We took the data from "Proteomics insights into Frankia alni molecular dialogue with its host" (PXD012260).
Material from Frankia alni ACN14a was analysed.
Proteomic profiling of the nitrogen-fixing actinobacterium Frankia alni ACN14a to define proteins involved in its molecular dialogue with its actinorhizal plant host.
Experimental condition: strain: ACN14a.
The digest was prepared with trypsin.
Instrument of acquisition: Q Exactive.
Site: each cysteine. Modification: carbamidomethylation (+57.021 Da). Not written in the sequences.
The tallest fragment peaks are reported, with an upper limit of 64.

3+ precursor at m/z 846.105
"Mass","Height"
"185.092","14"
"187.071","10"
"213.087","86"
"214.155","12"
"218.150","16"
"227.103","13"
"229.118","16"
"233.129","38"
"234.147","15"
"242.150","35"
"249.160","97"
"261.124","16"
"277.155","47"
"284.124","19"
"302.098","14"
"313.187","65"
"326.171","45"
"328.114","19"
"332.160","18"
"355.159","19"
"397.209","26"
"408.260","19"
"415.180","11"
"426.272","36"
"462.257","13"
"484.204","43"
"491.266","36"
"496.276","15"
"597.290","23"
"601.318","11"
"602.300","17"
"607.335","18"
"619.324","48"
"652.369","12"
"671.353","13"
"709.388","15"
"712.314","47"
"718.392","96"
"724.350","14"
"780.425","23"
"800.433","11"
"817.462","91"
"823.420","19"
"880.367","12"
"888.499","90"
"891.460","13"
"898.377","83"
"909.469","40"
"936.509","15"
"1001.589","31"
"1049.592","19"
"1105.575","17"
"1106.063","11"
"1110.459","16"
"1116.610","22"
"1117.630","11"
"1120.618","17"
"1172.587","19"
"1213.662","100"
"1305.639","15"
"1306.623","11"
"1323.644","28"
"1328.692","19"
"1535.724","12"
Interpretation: QLALPEGAELDADPDLAVVQCLAK [0.99]
PTMs: only the fixed ones; Formula: C110H182N28O38S; Calculated mass: 2535.2891 Da; Share of listed intensity explained: 70%; Bonds covered: 17 of 23; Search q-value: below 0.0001; Protein's organism: Frankia alni; Neutral mass: 2535.293 Da
Marked peaks:
185.092  internal-DP-CO
187.071  internal-EG
213.087  internal-DP
214.155  a2
218.150  y2
227.103  internal-PE
229.118  internal-LD
242.150  b2
284.124  internal-PEG
302.098  internal-DAD
313.187  b3
326.171  internal-PDL
328.114  internal-DPD
355.159  internal-PEGA
397.209  internal-LPEG
408.260  b4-H2O
415.180  internal-LDAD
426.272  b4
484.204  internal-PEGAE
491.266  y4
496.276  internal-PDLAV
597.290  internal-PEGAEL
602.300  y5-NH3
607.335  y11^2+
619.324  y5
652.369  b6
709.388  b7
718.392  y6
780.425  b8
800.433  y7-NH3
817.462  y7
888.499  y8
891.460  b9-H2O
909.469  b9
1001.589  y9
1116.610  y10
1213.662  y11
1305.639  b13-H2O
1306.623  b13-NH3
1323.644  b13
1328.692  y12
1535.724  b15